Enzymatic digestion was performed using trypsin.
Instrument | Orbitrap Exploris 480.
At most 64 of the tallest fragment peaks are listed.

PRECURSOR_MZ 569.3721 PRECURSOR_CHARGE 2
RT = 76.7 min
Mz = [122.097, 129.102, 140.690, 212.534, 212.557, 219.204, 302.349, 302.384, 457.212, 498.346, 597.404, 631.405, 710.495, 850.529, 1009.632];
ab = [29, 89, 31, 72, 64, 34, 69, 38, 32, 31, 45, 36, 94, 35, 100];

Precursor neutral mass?
It comes to 1136.730 Da, via (m/z − 1.00728) × 2.

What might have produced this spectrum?
1) KGEILVIPIR (99%)

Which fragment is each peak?
1009.632 is y9, 710.495 is y6, 597.404 is y5, 850.529 is b8, 498.346 is y4

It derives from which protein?
Protein FMP25, mitochondrial (FMP25, Q08023), residues 244 to 253.

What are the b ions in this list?
b8.

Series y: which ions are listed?
y4, y5, y6 and y9.